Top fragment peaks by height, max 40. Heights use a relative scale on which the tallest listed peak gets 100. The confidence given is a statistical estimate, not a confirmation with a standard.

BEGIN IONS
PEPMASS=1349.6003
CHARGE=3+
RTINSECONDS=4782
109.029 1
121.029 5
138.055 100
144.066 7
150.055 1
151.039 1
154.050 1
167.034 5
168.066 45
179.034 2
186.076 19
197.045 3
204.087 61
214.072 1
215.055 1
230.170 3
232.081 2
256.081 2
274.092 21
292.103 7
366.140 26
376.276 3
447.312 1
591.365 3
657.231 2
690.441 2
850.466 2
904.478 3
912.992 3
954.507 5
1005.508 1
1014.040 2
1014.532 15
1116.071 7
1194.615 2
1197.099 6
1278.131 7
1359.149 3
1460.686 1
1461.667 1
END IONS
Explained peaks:
376.276 → y1 +K(+229.16)
447.312 → y2 +A
591.365 → y4 +GS
690.441 → y5 +V
850.466 → y6 +C(+57.02)
1194.615 → y9 +C(+57.02)AL
138.055 → HexNAc fragment oxonium
144.066 → HexNAc fragment oxonium
168.066 → HexNAc-2H2O oxonium
186.076 → HexNAc-H2O oxonium
204.087 → HexNAc oxonium
274.092 → NeuAc-H2O oxonium
292.103 → NeuAc oxonium
366.140 → HexHexNAc oxonium
657.231 → HexHexNAcNeuAc oxonium
912.992 → Y0^2+
1014.532 → Y1^2+
1116.071 → Y2^2+
1197.099 → Y3^2+
1278.131 → Y4^2+
1359.149 → Y5^2+
230.170 → whole tag
Call: (+229.16)-NSSLC(+57.02)ALC(+57.02)VGSAK(+229.16) plus an N-glycan near 2222 Da; its composition is open
Confidence: 90%
Neutral mass: 4045.779 Da

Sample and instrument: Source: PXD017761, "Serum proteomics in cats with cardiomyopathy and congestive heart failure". The analysed material came from Felis catus. Conditions of this sample: material: serum. The peptides result from digestion with trypsin. Analysis was carried out on Q Exactive.